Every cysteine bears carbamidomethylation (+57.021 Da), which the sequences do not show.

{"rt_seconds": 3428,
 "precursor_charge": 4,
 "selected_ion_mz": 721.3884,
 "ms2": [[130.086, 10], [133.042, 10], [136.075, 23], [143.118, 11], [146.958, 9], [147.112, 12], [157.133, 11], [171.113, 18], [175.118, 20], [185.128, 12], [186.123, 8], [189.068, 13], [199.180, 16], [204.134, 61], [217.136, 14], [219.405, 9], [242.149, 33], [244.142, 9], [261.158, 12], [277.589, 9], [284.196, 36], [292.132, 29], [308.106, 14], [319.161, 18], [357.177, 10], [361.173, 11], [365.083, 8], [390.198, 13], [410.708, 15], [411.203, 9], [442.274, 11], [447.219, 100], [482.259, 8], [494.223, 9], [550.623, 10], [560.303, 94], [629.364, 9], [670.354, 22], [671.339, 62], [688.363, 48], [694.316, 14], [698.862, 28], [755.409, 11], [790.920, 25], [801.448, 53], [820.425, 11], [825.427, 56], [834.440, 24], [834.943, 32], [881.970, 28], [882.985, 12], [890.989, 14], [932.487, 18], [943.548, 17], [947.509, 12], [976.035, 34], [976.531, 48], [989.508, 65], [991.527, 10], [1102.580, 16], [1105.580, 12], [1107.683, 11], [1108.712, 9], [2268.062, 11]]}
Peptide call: SRPHENVVVSPHGIASILGMLQLGADGK
Assignment confidence: high
Elemental formula: C125H208N38O38S
Calculated mass: 2881.5232 Da
Bonds covered: 20 of 27
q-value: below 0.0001
Protein match: Glia-derived nexin (Serpine2, Q07235)
Taxon: Mus musculus
Stretches of unproven order: S1-R2, P3-N6, V8-S10, P11-H12
Peak annotations: [(447.219, "y5"), (560.303, "y6"), (989.508, "y10"), (671.339, "y7-NH3"), (204.134, "y2"), (825.427, "b16-H2O²⁺"), (801.448, "y8"), (688.363, "y7"), (976.531, "b19²⁺ 13C"), (284.196, "internal-ILG"), (976.035, "b19²⁺"), (242.149, "internal-LQ"), (834.943, "b16²⁺ 13C"), (881.970, "b17-H2O²⁺"), (698.862, "b13²⁺"), (790.920, "b15²⁺"), (834.440, "b16²⁺"), (670.354, "b12²⁺"), (171.113, "internal-GI"), (319.161, "y3"), (932.487, "y9"), (1102.580, "y11"), (410.708, "b7²⁺"), (890.989, "b17²⁺"), (189.068, "internal-GM"), (390.198, "y4"), (1105.580, "b10"), (947.509, "b18²⁺"), (185.128, "internal-IA"), (147.112, "y1"), (755.409, "b14²⁺"), (157.133, "internal-IA-CO"), (361.173, "b6²⁺"), (143.118, "internal-GI-CO"), (130.086, "y1-NH3"), (357.177, "internal-LGAD"), (244.142, "b2"), (186.123, "y2-H2O")]

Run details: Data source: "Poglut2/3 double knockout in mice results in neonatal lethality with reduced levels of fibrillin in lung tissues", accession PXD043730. Organism: Mus musculus. For digestion, trypsin was used. Measured on Q Exactive (HCD).